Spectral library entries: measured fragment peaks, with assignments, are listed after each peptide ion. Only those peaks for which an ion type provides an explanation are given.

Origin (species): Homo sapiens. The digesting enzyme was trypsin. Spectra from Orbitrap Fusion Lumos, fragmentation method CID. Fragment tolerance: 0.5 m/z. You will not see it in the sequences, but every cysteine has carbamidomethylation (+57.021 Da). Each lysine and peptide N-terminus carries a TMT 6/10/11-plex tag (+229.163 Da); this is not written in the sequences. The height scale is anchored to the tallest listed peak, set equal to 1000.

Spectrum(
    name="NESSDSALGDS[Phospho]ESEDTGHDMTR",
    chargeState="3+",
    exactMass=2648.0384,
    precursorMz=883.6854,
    mz_array=[920.34, 1033.42, 759.93, 817.12, 762.22, 859.43, 522.39, 731.50, 673.73, 407.22, 808.89, 574.73, 895.52, 1034.49, 716.19, 1205.38, 1090.52, 409.41, 1518.58, 722.66, 1015.65, 1122.11, 932.29, 1519.64, 1148.36, 1064.27, 659.21, 944.66, 763.28, 810.43, 702.17, 1061.43, 918.59, 639.10, 717.16, 560.39, 1403.54, 903.39, 473.18, 1274.38, 902.26, 794.96],
    intensity_array=[1000, 992, 903, 798, 793, 665, 655, 530, 507, 417, 400, 384, 380, 374, 373, 370, 358, 354, 338, 336, 331, 293, 276, 268, 234, 213, 206, 203, 193, 193, 174, 170, 170, 158, 142, 134, 130, 126, 123, 120, 120, 110],
    assignment=["b7", "b8", "y14-H3PO4²⁺", "y7", "b5", "b14²⁺", "y4", "y13-H3PO4²⁺", "y12-H3PO4²⁺", "y3", "y14²⁺", "y10²⁺", "y17-H3PO4²⁺", "b8+i", "y6", "b10", "b9", "y7²⁺", "y14-H3PO4", "y12²⁺", "b18-H3PO4²⁺", "b19²⁺", "y8", "y14-H3PO4+i", "y10", "b18²⁺", "y5", "y17²⁺", "b5+i", "b14-H3PO4²⁺", "b12-H3PO4²⁺", "y9", "b16-H3PO4²⁺", "y11²⁺", "y6+i", "b3", "b12-H3PO4", "b7-NH3", "b2", "b11-H3PO4", "b7-H2O", "b13²⁺"]
)
ID confidence: 98%

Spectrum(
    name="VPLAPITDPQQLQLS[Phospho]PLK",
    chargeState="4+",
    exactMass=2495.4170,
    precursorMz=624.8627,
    mz_array=[610.38, 731.10, 839.10, 682.27, 788.58, 354.40, 790.13, 611.41, 497.95, 433.91, 293.95, 586.27, 384.98, 752.03, 739.58, 376.37, 554.48, 820.39, 873.01, 328.35, 539.35, 489.30, 1036.49, 944.24, 753.29, 821.44, 1037.52, 866.36, 921.56, 505.43, 768.48, 540.37, 754.28, 655.35],
    intensity_array=[1000, 870, 481, 432, 351, 278, 258, 208, 177, 173, 165, 165, 162, 159, 131, 129, 115, 102, 97, 96, 91, 88, 87, 81, 75, 47, 46, 31, 31, 31, 28, 25, 22, 15],
    assignment=["b4", "y10²⁺", "y12²⁺", "y9²⁺", "y11²⁺", "b5²⁺", "y12-H3PO4²⁺", "b4+i", "y6²⁺", "y5²⁺", "y3²⁺", "y3", "y5-H3PO4²⁺", "b12²⁺", "y11-H3PO4²⁺", "y1", "y7²⁺", "b6", "b14²⁺", "y4-H3PO4²⁺", "b3", "y2", "b8", "y14²⁺", "y4", "b6+i", "b8+i", "y5", "b7", "y7-H3PO4²⁺", "y5-H3PO4", "b3+i", "y4+i", "y4-H3PO4"]
)
ID confidence: 99%

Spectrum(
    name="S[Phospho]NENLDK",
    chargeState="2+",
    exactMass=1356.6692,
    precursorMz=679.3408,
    mz_array=[670.35, 376.24, 884.38, 982.30, 961.40, 491.26, 656.19, 604.30, 542.25, 377.14, 657.10],
    intensity_array=[1000, 847, 500, 312, 129, 91, 90, 79, 65, 50, 47],
    assignment=["parent-H2O²⁺", "y1", "b6-H3PO4", "b6", "y6", "y2", "b4-H3PO4", "y3", "b3-H3PO4", "y1+i", "b4-H3PO4+i"]
)
ID confidence: 98%